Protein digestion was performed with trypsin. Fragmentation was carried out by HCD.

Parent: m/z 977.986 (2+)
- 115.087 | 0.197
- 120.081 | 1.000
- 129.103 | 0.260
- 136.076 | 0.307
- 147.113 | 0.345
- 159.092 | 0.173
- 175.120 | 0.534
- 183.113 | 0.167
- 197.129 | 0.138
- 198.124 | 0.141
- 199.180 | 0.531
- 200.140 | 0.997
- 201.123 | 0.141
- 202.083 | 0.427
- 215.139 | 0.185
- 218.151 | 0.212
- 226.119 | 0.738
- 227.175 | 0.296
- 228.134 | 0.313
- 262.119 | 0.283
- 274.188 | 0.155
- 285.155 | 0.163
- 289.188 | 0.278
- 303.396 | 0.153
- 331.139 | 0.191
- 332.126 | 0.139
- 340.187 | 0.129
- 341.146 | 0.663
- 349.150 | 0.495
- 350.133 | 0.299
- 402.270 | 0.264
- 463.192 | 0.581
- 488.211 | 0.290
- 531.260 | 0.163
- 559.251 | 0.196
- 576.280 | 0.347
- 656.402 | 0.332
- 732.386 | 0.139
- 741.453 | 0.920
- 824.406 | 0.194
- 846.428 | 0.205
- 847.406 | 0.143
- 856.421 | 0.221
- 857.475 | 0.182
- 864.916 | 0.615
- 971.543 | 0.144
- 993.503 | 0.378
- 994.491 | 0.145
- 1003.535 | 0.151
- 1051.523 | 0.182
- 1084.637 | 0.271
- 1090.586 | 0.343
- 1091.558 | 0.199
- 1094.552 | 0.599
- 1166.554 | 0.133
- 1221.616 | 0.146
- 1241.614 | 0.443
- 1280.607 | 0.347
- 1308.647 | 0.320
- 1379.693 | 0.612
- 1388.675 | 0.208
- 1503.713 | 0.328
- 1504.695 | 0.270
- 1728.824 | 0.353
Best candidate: LISDFVNDNLSNWYVR
Certainty: very high
Alternative assignments: none
Formula: C89H131N23O27; Monoisotopic mass: 1953.9585 Da; Matched intensity: 29%; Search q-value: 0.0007; Order not shown by the fragments: S3-F5, N9-L10, S11-Y14
Fragment annotation: 120.081: Imm-F, 864.916: y14²⁺, 1379.693: y11, 175.120: y1, 199.180: a2, 1728.824: y14, 1280.607: y10, 136.076: Imm-Y, 350.133: int. SDF, 227.175: b2, 824.406: y6, 1051.523: y8, 159.092: Imm-W, 274.188: y2, 332.126: int. SDF-H2O, 1166.554: y9
Likely co-fragmented peptide: NIPQDFFTFNSEEIVR, charge 2, m/z 978.48; its peaks: 228.134: b2, 732.386: y6, 846.428: y7, 993.503: y8, 1094.552: y9, 1241.614: y10, 1503.713: y12